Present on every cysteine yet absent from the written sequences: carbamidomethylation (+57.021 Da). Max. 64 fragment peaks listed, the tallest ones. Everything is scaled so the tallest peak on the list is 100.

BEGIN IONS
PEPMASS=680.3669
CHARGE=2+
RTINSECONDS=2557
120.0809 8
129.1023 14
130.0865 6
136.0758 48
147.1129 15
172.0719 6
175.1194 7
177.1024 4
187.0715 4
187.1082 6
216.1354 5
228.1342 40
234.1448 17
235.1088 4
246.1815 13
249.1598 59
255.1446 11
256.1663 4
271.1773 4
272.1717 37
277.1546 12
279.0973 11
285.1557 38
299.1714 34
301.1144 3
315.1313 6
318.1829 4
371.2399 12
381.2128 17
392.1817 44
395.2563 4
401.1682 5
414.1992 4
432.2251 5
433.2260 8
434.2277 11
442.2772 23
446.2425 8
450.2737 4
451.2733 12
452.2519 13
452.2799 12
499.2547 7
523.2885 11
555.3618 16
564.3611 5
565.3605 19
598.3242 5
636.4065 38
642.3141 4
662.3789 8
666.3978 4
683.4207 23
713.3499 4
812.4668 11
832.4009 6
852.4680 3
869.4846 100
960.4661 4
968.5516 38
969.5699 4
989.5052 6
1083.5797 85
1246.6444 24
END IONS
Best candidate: IYDVGEQIAVPR
Reliability: confident, 99%
Chemical formula: C61H98N16O19; Matched intensity: 57%; Source protein: Cytoplasmic dynein 1 intermediate chain 2 (DYNC1I2, Q13409); Location: 596-607; Protein's organism: Homo sapiens; Measured neutral mass: 1358.719 Da; Order not shown by the fragments: none
Peak assignments: imm(Y) (136.0758); y1 (175.1194); int(GE) (187.0715); a2 (249.1598); y2-NH3 (255.1446); y2 (272.1717); b2 (277.1546); int(YD) (279.0973); int(GEQ) (315.1313); y3 (371.2399); b3 (392.1817); int(DVGE) (401.1682); int(VGEQ) (414.1992); y4 (442.2772); y5 (555.3618); y6-NH3 (666.3978); y6 (683.4207); y7 (812.4668); y8 (869.4846); y9 (968.5516); y10 (1083.5797); y11 (1246.6444)

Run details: The biological source of the sample is Homo sapiens. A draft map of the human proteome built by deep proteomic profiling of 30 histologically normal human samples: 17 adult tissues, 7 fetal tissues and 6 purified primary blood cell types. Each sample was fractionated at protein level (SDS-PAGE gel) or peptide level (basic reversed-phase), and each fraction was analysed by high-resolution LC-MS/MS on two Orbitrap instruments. Recorded for this sample: clinical group: histologically normal; time: adult; material: monocytes; extract: basic reversed-phase peptide fractionation; method: basic reversed-phase fractionation, LTQ Orbitrap Elite; fraction: 12. Spectra were acquired by HCD fragmentation.